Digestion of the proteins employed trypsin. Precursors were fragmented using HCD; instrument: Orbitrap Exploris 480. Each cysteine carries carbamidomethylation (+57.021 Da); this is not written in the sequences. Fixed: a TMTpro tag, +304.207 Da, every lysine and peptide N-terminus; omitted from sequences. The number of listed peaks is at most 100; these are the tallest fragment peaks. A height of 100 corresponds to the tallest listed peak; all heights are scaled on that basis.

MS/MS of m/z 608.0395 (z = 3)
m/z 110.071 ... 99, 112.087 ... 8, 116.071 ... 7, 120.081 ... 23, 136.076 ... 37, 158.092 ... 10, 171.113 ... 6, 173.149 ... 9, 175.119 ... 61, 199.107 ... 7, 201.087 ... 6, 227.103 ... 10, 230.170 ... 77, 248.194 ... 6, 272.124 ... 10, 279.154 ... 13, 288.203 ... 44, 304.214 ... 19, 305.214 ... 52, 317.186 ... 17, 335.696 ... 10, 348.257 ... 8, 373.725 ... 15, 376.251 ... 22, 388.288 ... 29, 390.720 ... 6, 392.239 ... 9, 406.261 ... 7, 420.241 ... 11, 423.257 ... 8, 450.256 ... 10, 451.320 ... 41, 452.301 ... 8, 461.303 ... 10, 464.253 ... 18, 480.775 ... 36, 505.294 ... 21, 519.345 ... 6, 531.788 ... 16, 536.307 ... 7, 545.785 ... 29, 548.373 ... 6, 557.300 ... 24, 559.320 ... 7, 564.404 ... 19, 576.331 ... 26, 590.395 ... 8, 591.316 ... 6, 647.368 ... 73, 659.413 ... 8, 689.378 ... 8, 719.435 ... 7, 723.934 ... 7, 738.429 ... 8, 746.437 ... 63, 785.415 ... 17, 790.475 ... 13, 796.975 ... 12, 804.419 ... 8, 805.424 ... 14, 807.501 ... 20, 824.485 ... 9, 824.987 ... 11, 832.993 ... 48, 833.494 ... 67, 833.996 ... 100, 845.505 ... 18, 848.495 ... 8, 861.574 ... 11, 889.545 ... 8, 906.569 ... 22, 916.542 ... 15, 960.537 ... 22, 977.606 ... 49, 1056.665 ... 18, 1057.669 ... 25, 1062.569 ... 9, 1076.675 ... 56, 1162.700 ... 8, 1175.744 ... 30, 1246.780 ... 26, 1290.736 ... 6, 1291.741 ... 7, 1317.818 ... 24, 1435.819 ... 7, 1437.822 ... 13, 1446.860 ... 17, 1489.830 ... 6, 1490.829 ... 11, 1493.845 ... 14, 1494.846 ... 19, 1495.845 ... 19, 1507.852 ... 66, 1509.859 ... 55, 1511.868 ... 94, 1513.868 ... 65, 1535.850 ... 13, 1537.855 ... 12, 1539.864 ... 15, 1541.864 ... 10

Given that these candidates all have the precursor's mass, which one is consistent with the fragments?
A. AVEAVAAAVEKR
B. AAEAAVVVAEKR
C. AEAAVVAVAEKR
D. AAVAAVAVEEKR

C, AEAAVVAVAEKR.

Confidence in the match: 0.99
Peaks accounted for: y1 +R (175.119), y2^2 +K (304.214), y4 +AE (807.501), y5 +V (906.569), y6 +A (977.606), y7 +V (1076.675), y8 +V (1175.744), y9 +A (1246.780), y10 +A (1317.818), y10^2 (659.413), y11 +E (1446.860), y11^2 (723.934), b1 +A (376.251), b2 +E (505.294), b3 +A (576.331), b4 +A (647.368), b5 +V (746.437), b6 +V (845.505), b7 +A (916.542), y1-NH3 (158.092), y2-NH3 (590.395), y3-NH3 (719.435), y4-NH3 (790.475), y5-NH3 (889.545), a1 (348.257), internal EAA (272.124), imm. R-NH3 (112.087), cleaved tag (305.214)